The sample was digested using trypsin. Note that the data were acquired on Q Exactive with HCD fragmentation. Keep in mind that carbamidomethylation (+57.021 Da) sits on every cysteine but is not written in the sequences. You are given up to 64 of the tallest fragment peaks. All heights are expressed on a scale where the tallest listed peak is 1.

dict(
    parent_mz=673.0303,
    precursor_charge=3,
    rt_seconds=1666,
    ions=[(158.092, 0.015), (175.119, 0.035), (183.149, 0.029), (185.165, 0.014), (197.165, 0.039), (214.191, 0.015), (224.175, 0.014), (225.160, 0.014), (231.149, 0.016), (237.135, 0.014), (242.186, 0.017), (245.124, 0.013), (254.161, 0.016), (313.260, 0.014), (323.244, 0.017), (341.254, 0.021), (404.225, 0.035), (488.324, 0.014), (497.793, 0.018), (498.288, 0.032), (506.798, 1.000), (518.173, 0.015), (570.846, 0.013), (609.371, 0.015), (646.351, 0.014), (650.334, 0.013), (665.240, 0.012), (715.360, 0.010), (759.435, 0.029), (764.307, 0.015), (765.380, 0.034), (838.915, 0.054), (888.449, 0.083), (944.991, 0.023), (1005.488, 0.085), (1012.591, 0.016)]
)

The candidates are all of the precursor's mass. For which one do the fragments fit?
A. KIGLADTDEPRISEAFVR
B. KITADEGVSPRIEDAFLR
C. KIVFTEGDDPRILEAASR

The peptide is KIVFTEGDDPRILEAASR (C).

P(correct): 99%
Assigned peaks: 175.12 = y1 | 404.23 = y4 | 646.35 = y6 | 759.44 = y7 | 1012.59 = y9 | 506.80 = y9++ | 650.33 = y12++ | 765.38 = y14++ | 838.92 = y15++ | 888.45 = y16++ | 944.99 = y17++ | 242.19 = b2 | 341.25 = b3 | 488.32 = b4 | 1005.49 = b9 | 158.09 = y1-NH3 | 245.12 = y2-NH3 | 497.79 = y9-H2O++ | 498.29 = y9-NH3++ | 224.18 = b2-H2O | 225.16 = b2-NH3 | 323.24 = b3-H2O | 214.19 = a2 | 313.26 = a3 | 254.16 = internal PR | 609.37 = internal PRILE